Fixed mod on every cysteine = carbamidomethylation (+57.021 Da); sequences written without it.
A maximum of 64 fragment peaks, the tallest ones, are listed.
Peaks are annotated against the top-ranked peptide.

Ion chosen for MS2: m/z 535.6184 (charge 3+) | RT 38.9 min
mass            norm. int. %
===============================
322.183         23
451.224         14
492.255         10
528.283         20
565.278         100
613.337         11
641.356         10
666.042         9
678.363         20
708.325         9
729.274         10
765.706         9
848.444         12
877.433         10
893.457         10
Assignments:
  565.278 y4
  641.356 b6
  678.363 y5
  893.457 y7
Rank 1: LPTSEIANTINEFR
Estimated probability: 90%
PTMs: none
Monoisotopic mass: 1603.8206 Da
Intensity explained: 51%
Bond coverage: 4 of 13
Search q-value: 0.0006
Residues the ladder does not order: L1-I6, N8-T9, N11-R14

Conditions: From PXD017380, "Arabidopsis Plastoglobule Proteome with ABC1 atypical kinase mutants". Organism(s): Arabidopsis thaliana. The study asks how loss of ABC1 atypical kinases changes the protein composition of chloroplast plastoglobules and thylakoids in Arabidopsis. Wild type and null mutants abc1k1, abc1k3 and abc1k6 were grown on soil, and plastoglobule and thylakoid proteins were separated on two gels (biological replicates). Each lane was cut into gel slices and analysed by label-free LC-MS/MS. The sample: strain: Col-0; time: 2.5 weeks growth; medium: soil, 16 hour photoperiod. Enzyme: trypsin. Run on Q Exactive.